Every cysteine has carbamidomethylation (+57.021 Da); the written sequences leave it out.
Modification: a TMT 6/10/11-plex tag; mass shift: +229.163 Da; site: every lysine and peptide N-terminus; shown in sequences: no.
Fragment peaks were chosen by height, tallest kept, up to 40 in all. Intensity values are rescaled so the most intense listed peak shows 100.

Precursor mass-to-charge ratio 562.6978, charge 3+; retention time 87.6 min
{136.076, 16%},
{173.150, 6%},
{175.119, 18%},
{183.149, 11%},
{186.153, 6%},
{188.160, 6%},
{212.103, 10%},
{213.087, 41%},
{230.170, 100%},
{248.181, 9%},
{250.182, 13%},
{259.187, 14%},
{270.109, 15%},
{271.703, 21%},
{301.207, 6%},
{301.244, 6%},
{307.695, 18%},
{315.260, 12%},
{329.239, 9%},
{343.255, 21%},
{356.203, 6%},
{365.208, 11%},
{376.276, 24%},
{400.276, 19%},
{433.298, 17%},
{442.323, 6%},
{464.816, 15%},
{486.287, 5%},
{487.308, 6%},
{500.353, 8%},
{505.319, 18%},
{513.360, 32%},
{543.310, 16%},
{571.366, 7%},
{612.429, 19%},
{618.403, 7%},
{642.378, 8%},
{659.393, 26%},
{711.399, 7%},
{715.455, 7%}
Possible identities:
  IVEKVPEGK, very high
Mods: only the fixed ones
Formula: C69[13C]12H139N14[15N]3O20
Theoretical neutral mass: 1685.0696 Da
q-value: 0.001
Measured neutral mass: 1685.072 Da
Assigned peaks:
{136.076, 16%} unassigned,
{173.150, 6%} unassigned,
{175.119, 18%} unassigned,
{183.149, 11%} unassigned,
{186.153, 6%} unassigned,
{188.160, 6%} unassigned,
{212.103, 10%} unassigned,
{213.087, 41%} unassigned,
{230.170, 100%} tag ion,
{248.181, 9%} unassigned,
{250.182, 13%} unassigned,
{259.187, 14%} unassigned,
{270.109, 15%} unassigned,
{271.703, 21%} unassigned,
{301.207, 6%} unassigned,
{301.244, 6%} unassigned,
{307.695, 18%} unassigned,
{315.260, 12%} a(1),
{329.239, 9%} unassigned,
{343.255, 21%} b(1),
{356.203, 6%} unassigned,
{365.208, 11%} unassigned,
{376.276, 24%} y(1),
{400.276, 19%} unassigned,
{433.298, 17%} y(2),
{442.323, 6%} b(2),
{464.816, 15%} b(4)++,
{486.287, 5%} unassigned,
{487.308, 6%} unassigned,
{500.353, 8%} unassigned,
{505.319, 18%} unassigned,
{513.360, 32%} unassigned,
{543.310, 16%} unassigned,
{571.366, 7%} b(3),
{612.429, 19%} unassigned,
{618.403, 7%} unassigned,
{642.378, 8%} unassigned,
{659.393, 26%} y(4),
{711.399, 7%} unassigned,
{715.455, 7%} unassigned
Apparently also in the isolation window: AAGGGVSAGNPLEK [z=3] - 486.287 (b(4)) | 505.319 (y(2)) | 543.310 (b(5)) | 618.403 (y(3)) | 642.378 (b(6)) | 715.455 (y(4))

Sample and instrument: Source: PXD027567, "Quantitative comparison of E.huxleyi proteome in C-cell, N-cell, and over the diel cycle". organism=Emiliania huxleyi. Protease used: trypsin. Spectra from Q Exactive HF, fragmentation method HCD.